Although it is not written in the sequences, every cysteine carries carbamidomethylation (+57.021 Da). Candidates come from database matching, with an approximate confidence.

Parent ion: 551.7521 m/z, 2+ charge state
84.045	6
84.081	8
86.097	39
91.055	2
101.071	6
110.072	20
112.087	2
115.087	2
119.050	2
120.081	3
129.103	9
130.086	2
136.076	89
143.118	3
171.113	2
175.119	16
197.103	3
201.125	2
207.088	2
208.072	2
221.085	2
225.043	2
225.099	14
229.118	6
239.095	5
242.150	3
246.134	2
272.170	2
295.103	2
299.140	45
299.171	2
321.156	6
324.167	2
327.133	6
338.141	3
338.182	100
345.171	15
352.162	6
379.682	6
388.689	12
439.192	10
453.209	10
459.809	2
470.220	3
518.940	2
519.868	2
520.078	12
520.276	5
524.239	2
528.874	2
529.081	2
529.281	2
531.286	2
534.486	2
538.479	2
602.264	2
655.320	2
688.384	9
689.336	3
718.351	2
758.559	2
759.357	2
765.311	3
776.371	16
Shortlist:
  YYSHVDYR (high, 98%)
Modifications: none; Molecular formula: C51H67N13O15; Precursor mass error: +1.5 ppm; Share of listed intensity explained: 69%; Cleavages seen: 6 of 7; Protein's organism: Homo sapiens
Ion assignments:
84.045	6 (?)
84.081	8 (?)
86.097	39 (?)
91.055	2 (?)
101.071	6 (?)
110.072	20 (immonium H)
112.087	2 (immonium R-NH3)
115.087	2 (?)
119.050	2 (?)
120.081	3 (?)
129.103	9 (?)
130.086	2 (?)
136.076	89 (immonium Y)
143.118	3 (?)
171.113	2 (?)
175.119	16 (y1)
197.103	3 (internal-SH-CO)
201.125	2 (?)
207.088	2 (internal-SH-H2O)
208.072	2 (?)
221.085	2 (?)
225.043	2 (?)
225.099	14 (internal-SH)
229.118	6 (?)
239.095	5 (?)
242.150	3 (?)
246.134	2 (?)
272.170	2 (?)
295.103	2 (?)
299.140	45 (a2)
299.171	2 (?)
321.156	6 (y2-NH3)
324.167	2 (internal-SHV)
327.133	6 (b2)
338.141	3 (?)
338.182	100 (y2)
345.171	15 (y5²⁺)
352.162	6 (internal-HVD)
379.682	6 (y6-H2O²⁺)
388.689	12 (y6²⁺)
439.192	10 (internal-SHVD)
453.209	10 (y3)
459.809	2 (?)
470.220	3 (y7²⁺)
518.940	2 (?)
519.868	2 (?)
520.078	12 (?)
520.276	5 (?)
524.239	2 (?)
528.874	2 (?)
529.081	2 (?)
529.281	2 (?)
531.286	2 (?)
534.486	2 (?)
538.479	2 (?)
602.264	2 (?)
655.320	2 (?)
688.384	9 (?)
689.336	3 (y5)
718.351	2 (?)
758.559	2 (?)
759.357	2 (?)
765.311	3 (b6)
776.371	16 (y6)

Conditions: Sample from Homo sapiens. Sample details: strain: COLO320. Proteins were digested with trypsin. Fragmentation: HCD.